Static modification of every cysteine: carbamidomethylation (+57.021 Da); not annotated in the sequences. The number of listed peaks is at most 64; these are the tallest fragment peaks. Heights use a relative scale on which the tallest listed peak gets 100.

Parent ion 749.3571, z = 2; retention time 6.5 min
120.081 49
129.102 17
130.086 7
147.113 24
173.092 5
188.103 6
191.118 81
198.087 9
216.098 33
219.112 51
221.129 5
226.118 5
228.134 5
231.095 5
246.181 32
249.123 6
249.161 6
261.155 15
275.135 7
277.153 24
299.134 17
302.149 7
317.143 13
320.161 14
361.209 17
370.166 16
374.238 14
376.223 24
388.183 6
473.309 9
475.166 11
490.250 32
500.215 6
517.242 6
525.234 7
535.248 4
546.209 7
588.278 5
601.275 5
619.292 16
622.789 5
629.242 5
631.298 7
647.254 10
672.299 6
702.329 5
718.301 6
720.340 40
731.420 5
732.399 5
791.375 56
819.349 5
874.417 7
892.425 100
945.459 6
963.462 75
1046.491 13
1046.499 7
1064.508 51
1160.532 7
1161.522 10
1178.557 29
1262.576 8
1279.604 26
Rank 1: AFTNTATATEEDVK
Estimated probability: 0.99
Calculated monoisotopic mass: 1496.6995 Da
Error: +0.1 ppm
Share of listed intensity explained: 81%
Bond coverage: 12 of 13
Explained peaks: {"120.081": "immonium F", "129.102": "y1-H2O", "130.086": "y1-NH3", "147.113": "y1", "173.092": "int(TA)", "188.103": "int(TN-CO)", "191.118": "a2", "198.087": "int(TN-H2O)", "216.098": "int(TN)", "219.112": "b2", "221.129": "int(FT-CO)", "231.095": "int(TE)", "246.181": "y2", "249.123": "int(FT)", "299.134": "int(TNT-H2O)", "302.149": "b3-H2O", "317.143": "int(TNT)", "320.161": "b3", "361.209": "y3", "388.183": "int(TNTA)", "475.166": "int(TEED)", "490.250": "y4", "517.242": "b5-H2O", "535.248": "b5", "588.278": "b6-H2O", "619.292": "y5", "631.298": "y12-H2O++", "702.329": "y6-H2O", "720.340": "y6", "791.375": "y7", "874.417": "y8-H2O", "892.425": "y8", "945.459": "y9-H2O", "963.462": "y9", "1046.499": "y10-H2O", "1064.508": "y10", "1160.532": "y11-H2O", "1161.522": "y11-NH3", "1178.557": "y11", "1262.576": "y12-NH3", "1279.604": "y12"}

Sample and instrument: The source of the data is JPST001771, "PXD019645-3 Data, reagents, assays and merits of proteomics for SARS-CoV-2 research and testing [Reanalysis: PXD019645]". Sample conditions: material: cells. Cleavage enzyme: trypsin. Source instrument: Orbitrap Fusion Lumos.